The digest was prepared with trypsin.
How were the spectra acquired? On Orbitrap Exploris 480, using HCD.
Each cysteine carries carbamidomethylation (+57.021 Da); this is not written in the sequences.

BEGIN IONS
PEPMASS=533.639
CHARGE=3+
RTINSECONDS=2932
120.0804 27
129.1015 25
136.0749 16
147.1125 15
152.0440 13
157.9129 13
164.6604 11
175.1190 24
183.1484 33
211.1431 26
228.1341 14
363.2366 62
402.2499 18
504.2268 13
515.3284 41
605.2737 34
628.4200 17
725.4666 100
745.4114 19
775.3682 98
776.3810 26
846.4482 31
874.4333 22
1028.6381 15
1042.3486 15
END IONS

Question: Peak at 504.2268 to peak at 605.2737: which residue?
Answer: With a residue mass of 101.0477, threonine (T) matches the gap of 101.0469.

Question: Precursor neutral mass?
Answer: 1597.895 Da, found by subtracting 1.00728 from the m/z and multiplying the difference by 3.

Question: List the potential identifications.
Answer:
  RMTDTIGVPILLNR	very high

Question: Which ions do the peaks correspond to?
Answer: 175.12 -> y1 | 183.15 -> int PI-CO | 211.14 -> int PI | 228.13 -> int LN | 363.24 -> y6++ | 402.25 -> y3 | 504.23 -> b4 | 515.33 -> y4 | 605.27 -> b5 | 628.42 -> y5 | 725.47 -> y6 | 775.37 -> b7 | 846.45 -> a8 | 874.43 -> b8

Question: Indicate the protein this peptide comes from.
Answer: Asparagine--tRNA ligase, cytoplasmic (nars-1, Q19722), residues 423 to 436.